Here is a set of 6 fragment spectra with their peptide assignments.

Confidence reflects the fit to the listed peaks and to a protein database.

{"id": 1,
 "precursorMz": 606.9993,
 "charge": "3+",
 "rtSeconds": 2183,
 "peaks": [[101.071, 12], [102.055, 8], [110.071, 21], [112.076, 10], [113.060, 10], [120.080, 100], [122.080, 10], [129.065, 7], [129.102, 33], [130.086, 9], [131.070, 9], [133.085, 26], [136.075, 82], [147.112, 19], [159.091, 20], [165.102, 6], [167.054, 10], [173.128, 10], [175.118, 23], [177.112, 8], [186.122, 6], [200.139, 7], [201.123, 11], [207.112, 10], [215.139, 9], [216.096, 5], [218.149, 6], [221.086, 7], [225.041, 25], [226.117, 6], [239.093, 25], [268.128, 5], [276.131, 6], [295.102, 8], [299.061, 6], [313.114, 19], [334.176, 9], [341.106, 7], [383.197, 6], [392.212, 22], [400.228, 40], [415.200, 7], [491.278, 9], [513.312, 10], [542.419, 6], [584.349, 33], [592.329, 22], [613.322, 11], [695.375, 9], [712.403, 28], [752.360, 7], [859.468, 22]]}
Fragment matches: 175.118 y1; 400.228 y3; 513.312 y4; 584.349 y5; 712.403 y6; 859.468 y7; 334.176 b3; 383.197 y3-NH3; 695.375 y6-NH3; 216.096 NT internal; 226.117 PQ internal; 276.131 FQ internal; 101.071 Q immonium; 120.080 F immonium; 136.075 Y immonium
Candidate: IGYINTAQVFQALPQR
Est. probability: 90%

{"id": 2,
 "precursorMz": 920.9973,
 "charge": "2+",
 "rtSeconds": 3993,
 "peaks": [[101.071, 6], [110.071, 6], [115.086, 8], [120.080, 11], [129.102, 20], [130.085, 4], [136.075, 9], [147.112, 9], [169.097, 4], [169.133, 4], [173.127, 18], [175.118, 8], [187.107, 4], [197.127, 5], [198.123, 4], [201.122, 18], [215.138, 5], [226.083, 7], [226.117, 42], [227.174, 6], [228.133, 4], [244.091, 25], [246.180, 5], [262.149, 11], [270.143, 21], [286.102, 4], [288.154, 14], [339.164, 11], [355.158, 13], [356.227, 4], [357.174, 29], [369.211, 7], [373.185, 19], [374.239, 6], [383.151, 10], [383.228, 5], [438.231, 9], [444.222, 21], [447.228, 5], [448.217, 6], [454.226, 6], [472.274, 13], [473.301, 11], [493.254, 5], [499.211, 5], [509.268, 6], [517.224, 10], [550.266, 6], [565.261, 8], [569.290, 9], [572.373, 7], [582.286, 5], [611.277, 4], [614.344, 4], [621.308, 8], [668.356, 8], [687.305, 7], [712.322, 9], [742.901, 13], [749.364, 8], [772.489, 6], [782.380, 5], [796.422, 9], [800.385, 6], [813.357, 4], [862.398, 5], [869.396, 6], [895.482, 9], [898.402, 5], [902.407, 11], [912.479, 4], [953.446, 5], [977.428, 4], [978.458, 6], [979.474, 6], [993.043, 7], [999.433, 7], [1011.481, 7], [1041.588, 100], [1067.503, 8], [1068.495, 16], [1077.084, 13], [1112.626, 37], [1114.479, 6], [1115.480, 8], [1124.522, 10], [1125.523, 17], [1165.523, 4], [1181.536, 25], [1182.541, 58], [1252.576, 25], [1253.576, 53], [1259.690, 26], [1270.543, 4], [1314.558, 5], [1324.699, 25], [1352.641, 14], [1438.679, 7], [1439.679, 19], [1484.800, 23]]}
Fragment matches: 147.112 y1; 246.180 y2; 374.239 y3; 473.301 y4; 572.373 y5; 772.489 y7; 1041.588 y10; 1112.626 y11; 1259.690 y12; 1484.800 y14; 742.901 y14²⁺; 244.091 b2; 357.174 b3; 454.226 b4; 582.286 b5; 800.385 b7; 129.102 y1-H2O; 130.085 y1-NH3; 356.227 y3-H2O; 226.083 b2-H2O; 339.164 b3-H2O; 565.261 b5-NH3; 712.322 b6-NH3; 782.380 b7-H2O; 1252.576 b12-NH3; 101.071 a1; 912.479 precursor-NH3²⁺; 226.117 APG internal; 373.185 PQF internal; 444.222 PQFA internal; 569.290 PGDTVV internal; 120.080 F immonium
Candidate: QDLPQFAPGDTVVVQVK
Est. probability: 99%

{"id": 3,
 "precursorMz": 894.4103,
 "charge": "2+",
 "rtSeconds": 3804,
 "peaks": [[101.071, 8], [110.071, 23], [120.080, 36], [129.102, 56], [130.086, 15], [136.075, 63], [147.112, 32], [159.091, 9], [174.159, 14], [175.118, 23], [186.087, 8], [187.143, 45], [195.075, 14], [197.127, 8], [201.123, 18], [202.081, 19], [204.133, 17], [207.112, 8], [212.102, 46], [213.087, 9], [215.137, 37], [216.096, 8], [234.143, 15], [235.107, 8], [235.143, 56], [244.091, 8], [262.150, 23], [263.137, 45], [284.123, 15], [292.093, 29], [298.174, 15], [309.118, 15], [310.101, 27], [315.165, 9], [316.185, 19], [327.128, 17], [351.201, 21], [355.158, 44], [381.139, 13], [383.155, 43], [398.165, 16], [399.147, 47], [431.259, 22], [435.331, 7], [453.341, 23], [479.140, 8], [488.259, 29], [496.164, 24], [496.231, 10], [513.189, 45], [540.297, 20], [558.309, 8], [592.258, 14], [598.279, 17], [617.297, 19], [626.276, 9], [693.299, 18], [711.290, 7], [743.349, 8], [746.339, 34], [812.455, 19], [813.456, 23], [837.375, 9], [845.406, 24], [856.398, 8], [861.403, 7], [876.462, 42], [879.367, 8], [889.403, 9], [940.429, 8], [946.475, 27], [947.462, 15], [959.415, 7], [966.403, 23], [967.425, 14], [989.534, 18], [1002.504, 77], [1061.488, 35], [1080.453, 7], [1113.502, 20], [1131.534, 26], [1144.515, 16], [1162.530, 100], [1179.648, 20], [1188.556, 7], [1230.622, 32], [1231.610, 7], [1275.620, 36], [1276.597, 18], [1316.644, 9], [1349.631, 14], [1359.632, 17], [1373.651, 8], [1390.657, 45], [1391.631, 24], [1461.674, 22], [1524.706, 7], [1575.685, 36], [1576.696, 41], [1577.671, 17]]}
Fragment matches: 147.112 y1; 204.133 y2; 351.201 y3; 488.259 y4; 617.297 y5; 746.339 y6; 845.406 y7; 1061.488 y9; 1162.530 y10; 1275.620 y11; 1390.657 y12; 1461.674 y13; 1576.696 y14; 837.375 y15²⁺; 212.102 b2; 327.128 b3; 398.165 b4; 513.189 b5; 626.276 b6; 129.102 y1-H2O; 130.086 y1-NH3; 1144.515 y10-H2O; 195.075 b2-NH3; 309.118 b3-H2O; 310.101 b3-NH3; 381.139 b4-NH3; 496.164 b5-NH3; 598.279 a6; 284.123 PDA internal; 399.147 PDAD internal; 110.071 H immonium; 120.080 F immonium
Candidate: NPDADITDTVEEHFGK
Est. probability: 99%

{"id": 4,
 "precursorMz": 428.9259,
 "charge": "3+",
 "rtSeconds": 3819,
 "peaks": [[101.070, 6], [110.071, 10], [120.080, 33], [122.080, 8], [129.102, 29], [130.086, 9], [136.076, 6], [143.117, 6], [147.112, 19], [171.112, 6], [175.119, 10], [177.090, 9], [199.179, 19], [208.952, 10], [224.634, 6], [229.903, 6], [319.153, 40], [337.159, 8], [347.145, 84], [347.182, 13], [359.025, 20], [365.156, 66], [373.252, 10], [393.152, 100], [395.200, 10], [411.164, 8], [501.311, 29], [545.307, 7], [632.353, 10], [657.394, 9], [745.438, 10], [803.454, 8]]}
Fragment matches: 175.119 y1; 373.252 y3; 501.311 y4; 657.394 y6; 101.070 Q immonium
Candidate: KALLDSGVQVVR
Est. probability: 90%

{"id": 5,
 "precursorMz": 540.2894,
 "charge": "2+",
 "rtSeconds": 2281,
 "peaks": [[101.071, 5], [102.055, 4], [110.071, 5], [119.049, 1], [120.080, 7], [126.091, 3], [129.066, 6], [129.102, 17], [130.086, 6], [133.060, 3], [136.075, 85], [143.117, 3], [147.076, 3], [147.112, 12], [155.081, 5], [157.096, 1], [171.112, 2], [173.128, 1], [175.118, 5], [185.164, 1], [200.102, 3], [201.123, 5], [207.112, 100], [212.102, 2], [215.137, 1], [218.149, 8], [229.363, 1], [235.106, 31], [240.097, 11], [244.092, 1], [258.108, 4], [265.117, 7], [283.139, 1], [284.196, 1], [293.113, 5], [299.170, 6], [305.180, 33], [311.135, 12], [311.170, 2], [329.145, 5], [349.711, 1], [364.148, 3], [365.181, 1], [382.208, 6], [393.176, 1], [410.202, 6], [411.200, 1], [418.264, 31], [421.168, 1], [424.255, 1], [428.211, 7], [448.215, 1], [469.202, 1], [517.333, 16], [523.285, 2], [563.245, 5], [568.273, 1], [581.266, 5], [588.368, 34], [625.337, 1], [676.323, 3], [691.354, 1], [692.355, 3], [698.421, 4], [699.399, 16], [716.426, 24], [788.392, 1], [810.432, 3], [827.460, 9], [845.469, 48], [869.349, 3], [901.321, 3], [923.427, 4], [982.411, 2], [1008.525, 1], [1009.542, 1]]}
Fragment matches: 147.112 y1; 218.149 y2; 305.180 y3; 418.264 y4; 517.333 y5; 588.368 y6; 716.426 y7; 845.469 y8; 1008.525 y9; 235.106 b2; 364.148 b3; 563.245 b5; 129.102 y1-H2O; 130.086 y1-NH3; 201.123 y2-NH3; 698.421 y7-H2O; 699.399 y7-NH3; 349.711 y7-H2O²⁺; 827.460 y8-H2O; 207.112 a2; 143.117 AV-CO internal; 171.112 AV internal; 200.102 QA internal; 240.097 EQ-H2O internal; 258.108 EQ internal; 265.117 YE-CO internal; 284.196 AVI internal; 293.113 YE internal; 299.170 QAV internal; 311.135 EQA-H2O internal; 329.145 EQA internal; 421.168 YEQ internal; 428.211 EQAV internal; 101.071 Q immonium; 102.055 E immonium; 136.075 Y immonium
Candidate: AYEQAVISAK
Est. probability: 99%

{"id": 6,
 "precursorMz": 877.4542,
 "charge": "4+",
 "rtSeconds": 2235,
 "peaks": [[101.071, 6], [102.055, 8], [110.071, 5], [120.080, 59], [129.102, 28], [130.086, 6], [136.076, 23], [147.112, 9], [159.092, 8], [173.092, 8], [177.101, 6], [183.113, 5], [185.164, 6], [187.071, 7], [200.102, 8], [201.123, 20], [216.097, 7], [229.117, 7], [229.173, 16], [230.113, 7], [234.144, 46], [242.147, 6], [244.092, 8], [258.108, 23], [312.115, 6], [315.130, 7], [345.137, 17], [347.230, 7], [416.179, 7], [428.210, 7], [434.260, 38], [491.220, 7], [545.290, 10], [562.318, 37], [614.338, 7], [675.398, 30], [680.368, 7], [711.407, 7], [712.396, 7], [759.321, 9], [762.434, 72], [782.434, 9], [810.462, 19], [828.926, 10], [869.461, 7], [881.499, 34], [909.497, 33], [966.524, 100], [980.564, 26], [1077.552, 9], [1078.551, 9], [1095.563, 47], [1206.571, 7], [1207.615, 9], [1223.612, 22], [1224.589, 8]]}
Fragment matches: 147.112 y1; 234.144 y2; 347.230 y3; 434.260 y4; 562.318 y5; 675.398 y6; 762.434 y7; 909.497 y8; 966.524 y9; 1095.563 y10; 1223.612 y11; 810.462 b8; 881.499 b9; 980.564 b10; 828.926 b16²⁺; 129.102 y1-H2O; 130.086 y1-NH3; 545.290 y5-NH3; 1077.552 y10-H2O; 1078.551 y10-NH3; 1206.571 y11-NH3; 680.368 b7-NH3; 869.461 b17-H2O²⁺; 173.092 TA internal; 183.113 SI-H2O internal; 187.071 GE internal; 200.102 AQ internal; 201.123 SI internal; 216.097 TN internal; 229.117 EV internal; 230.113 TAG internal; 242.147 IQ internal; 244.092 AGD internal; 258.108 QE internal; 315.130 QGE internal; 345.137 TAGD internal; 428.210 PSDK internal; 491.220 FTNQ internal; 101.071 Q immonium; 102.055 E immonium; 120.080 F immonium
Candidate: VPSDKLGIAVFTNQGEVITAGDAQEGFSIQSISK
Est. probability: 90%

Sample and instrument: organism=Vibrio cholerae O1 biovar El Tor str. N16961. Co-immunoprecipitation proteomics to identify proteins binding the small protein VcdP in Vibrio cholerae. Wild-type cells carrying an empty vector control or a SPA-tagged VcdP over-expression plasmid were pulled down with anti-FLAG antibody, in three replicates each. Anti-FLAG co-immunoprecipitation from mid-log LB cultures; SP3 cleanup, reduction, alkylation, trypsin digestion; nanoLC on Acclaim PepMap C18 (50 cm) coupled to Q Exactive Plus; Proteome Discoverer SequestHT search. Sample conditions: material: cell lysate immunoprecipitate; genotype: wild type with SPA-tagged vcdP over-expression plasmid; treatment: anti-FLAG pull-down; medium: LB; time: mid-log phase. Cleaved with trypsin. Data were collected with HCD fragmentation on Q Exactive Plus.